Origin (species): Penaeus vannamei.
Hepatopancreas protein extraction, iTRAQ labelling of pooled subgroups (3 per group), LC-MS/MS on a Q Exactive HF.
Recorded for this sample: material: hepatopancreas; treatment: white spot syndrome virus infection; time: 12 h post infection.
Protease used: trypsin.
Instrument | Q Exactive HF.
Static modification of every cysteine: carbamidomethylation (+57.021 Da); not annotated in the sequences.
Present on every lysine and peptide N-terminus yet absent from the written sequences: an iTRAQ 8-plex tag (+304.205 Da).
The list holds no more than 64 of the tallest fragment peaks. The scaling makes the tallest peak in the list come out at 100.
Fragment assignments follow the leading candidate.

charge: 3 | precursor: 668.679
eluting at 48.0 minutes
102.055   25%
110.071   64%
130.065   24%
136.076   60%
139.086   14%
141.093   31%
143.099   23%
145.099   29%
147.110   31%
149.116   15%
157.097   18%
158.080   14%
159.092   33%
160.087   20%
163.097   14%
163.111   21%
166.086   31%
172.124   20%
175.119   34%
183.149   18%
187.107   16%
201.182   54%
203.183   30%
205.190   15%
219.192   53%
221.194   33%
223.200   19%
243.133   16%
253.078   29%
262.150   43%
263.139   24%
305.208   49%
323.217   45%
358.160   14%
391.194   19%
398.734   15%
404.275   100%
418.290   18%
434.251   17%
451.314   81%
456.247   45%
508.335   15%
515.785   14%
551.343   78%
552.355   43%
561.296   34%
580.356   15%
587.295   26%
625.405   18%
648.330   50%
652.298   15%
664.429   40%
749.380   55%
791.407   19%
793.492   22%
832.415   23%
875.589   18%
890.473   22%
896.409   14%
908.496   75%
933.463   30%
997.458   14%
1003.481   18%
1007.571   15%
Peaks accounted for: 102.055 -> imm(E); 175.119 -> y1; 262.150 -> y2; 358.160 -> internal-IED; 391.194 -> y3; 404.275 -> b1; 551.343 -> b2; 561.296 -> y5; 648.330 -> y6; 664.429 -> b3; 749.380 -> y7; 832.415 -> y8-CH4SO; 896.409 -> y8; 908.496 -> b5; 933.463 -> y9-CH4SO; 997.458 -> y9; 1007.571 -> b6
Proposed sequence: VFIEDVTM[Oxidation]TSGIESR
Reliability: 99%
Other candidates: -
Mods: oxidation on M8 | Share of listed intensity explained: 34% | Bond coverage: 12 of 14 | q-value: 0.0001 | Stretches of unproven order: E4-D5, G11-I12